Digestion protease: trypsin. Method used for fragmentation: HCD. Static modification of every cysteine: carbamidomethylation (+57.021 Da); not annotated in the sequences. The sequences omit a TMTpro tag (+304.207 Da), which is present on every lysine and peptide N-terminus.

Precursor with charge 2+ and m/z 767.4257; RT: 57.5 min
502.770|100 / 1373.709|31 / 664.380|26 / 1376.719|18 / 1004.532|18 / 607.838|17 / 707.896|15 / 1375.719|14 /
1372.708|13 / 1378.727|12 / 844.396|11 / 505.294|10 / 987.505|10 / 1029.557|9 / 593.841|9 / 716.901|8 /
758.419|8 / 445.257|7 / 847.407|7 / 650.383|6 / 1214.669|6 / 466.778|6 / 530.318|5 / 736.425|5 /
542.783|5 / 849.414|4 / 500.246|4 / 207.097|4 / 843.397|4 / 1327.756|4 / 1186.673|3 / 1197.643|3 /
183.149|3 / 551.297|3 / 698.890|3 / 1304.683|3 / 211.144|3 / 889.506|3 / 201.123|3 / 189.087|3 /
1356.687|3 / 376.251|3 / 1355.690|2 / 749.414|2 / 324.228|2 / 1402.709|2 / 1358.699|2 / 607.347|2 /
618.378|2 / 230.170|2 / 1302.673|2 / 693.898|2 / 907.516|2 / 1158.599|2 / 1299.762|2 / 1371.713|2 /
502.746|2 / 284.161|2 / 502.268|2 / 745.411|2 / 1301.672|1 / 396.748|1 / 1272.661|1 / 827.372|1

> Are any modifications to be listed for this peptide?
None to report.

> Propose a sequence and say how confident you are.
AELRDDPIIST
Est. probability: 0.99

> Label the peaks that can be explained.
502.770: b6^2, 664.380: b9^2, 1004.532: b6, 607.838: b8^2, 707.896: b10^2, 505.294: b2, 987.505: b6-NH3, 1029.557: y9, 758.419: precursor-H2O^2, 445.257: b5^2, 1214.669: b8, 530.318: y5, 542.783: b7-NH3^2, 500.246: internal LRDD, 207.097: y2, 1327.756: b9, 1186.673: a8, 1197.643: b8-NH3, 183.149: internal PI-CO, 551.297: b7^2, 698.890: b10-H2O^2, 211.144: internal PI, 889.506: b5, 201.123: internal IS, 189.087: y2-H2O, 376.251: b1, 324.228: internal PII, 618.378: b3, 1158.599: y10, 1299.762: a9

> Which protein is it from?
26S proteasome non-ATPase regulatory subunit 11 (Psmd11, Q8BG32), residues 311 to 321.

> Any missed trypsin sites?
1 left uncut: after R4.